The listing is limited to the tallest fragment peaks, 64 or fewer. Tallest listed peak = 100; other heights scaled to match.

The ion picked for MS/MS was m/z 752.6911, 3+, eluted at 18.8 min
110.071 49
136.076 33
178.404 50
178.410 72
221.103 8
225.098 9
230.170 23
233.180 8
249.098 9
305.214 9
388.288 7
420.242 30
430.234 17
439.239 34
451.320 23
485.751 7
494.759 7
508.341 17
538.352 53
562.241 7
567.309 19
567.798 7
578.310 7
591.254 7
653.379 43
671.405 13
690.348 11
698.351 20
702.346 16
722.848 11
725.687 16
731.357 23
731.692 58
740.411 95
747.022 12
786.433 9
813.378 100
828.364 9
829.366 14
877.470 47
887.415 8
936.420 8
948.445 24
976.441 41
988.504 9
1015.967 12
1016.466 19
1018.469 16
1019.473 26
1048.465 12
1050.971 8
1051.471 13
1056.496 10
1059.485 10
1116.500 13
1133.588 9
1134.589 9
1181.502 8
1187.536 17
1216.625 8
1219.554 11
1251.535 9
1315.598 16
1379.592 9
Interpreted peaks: {"imm(H)": 110.071, "imm(Y)": 136.076, "HS internal": 225.098, "cleaved tag": 305.214, "b1": 420.242, "y5-H2O(2+)": 430.234, "y5(2+)": 439.239, "y1": 451.320, "y6-NH3(2+)": 494.759, "y2": 538.352, "b2": 567.309, "y3": 653.379, "b3": 698.351, "prec-CH4SO(3+)": 731.357, "prec-CH4SO(3+) 13C": 731.692, "y4": 740.411, "b4": 813.378, "y5": 877.470, "a5": 948.445, "b5": 976.441, "y6-NH3": 988.504, "b6-CH4SO": 1059.485, "b7-CH4SO": 1116.500, "y8": 1133.588, "y8 13C": 1134.589, "b8-CH4SO": 1187.536, "y9-CH4SO": 1216.625, "b8": 1251.535, "b9-CH4SO": 1315.598, "b9": 1379.592}
Call: [TMTpro]-DFMDYM[Oxidation]GAQHSDSK[TMTpro]
Posterior probability: 0.99
PTMs: a TMTpro tag on the N-terminus, oxidation on M6 and a TMTpro tag on K14
Chemical formula: C84[13C]14H148N20[15N]4O32S2
Calculated mass: 2255.0484 Da
Mass error: +1.4 ppm
Share of listed intensity explained: 63%
Backbone bonds with an ion: 12 of 13
Taxon: Homo sapiens

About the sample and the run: Sampled organism(s): Homo sapiens. The protease used was trypsin. For these measurements the instrument was Orbitrap Fusion Lumos and fragmentation was done by HCD.